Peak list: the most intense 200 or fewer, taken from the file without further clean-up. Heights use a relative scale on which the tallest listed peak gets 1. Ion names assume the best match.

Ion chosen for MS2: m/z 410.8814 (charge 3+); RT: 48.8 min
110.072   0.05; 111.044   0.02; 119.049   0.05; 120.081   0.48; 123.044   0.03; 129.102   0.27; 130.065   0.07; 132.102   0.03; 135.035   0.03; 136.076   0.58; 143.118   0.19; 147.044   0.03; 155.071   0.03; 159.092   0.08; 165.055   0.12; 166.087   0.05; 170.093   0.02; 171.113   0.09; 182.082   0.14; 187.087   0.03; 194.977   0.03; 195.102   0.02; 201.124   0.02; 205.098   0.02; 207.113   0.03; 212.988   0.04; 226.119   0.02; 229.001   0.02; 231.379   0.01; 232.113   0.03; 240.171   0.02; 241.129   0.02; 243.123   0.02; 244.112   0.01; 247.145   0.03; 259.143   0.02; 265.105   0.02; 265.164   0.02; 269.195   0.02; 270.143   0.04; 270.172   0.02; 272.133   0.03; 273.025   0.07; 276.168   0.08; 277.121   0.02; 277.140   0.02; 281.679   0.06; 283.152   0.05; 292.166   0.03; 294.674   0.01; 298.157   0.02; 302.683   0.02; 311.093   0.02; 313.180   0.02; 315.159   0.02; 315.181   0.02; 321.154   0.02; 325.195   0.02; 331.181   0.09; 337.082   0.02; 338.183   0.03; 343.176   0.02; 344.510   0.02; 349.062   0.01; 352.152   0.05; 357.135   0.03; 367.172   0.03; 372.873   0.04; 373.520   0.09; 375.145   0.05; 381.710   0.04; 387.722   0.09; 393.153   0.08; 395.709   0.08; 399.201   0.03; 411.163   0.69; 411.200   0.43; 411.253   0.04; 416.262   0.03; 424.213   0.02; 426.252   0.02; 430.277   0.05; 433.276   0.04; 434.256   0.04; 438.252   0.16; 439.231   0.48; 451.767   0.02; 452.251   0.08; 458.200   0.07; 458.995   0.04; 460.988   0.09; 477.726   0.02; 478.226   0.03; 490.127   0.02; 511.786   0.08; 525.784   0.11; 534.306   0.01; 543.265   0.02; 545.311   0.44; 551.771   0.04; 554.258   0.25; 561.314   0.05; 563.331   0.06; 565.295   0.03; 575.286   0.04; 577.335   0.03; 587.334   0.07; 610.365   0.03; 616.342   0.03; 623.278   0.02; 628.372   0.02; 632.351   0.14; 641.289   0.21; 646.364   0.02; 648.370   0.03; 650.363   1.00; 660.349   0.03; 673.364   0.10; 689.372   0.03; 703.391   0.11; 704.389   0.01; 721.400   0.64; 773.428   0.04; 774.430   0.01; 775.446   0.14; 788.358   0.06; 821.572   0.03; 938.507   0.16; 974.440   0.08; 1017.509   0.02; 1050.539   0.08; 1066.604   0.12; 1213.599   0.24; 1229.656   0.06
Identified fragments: 182.082 = y1 +Y; 338.183 = y2 +R; 439.231 = y3 +T; 554.258 = y4 +D; 641.289 = y5 +S; 788.358 = y6 +F; 974.440 = y7 +W; 551.771 = y8^2 +K; 129.102 = b2^2 +KK; 623.278 = y5-H2O; 240.171 = b2-NH3; 426.252 = b3-NH3; 660.349 = b5-NH3; 120.081 = imm F; 136.076 = imm Y; 159.092 = imm W
Top hit: KKWFSDTRY (confidence 0.99)
Elemental formula: C58H83N15O15
Monoisotopic mass: 1229.6193 Da
Explained intensity: 25%
Species: Homo sapiens
Precursor neutral mass: 1229.622 Da
Order not fixed by the main ion series: none

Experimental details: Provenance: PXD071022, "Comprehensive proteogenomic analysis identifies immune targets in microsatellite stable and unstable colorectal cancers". Source organism: Homo sapiens. Recorded for this sample: material: primary tumor tissue (colon); clinical group: colorectal adenocarcinoma; extract: HLA class I peptides (W6/32 immunoprecipitation). No protease digestion was performed before the peptides were measured. Measured on Orbitrap Ascend.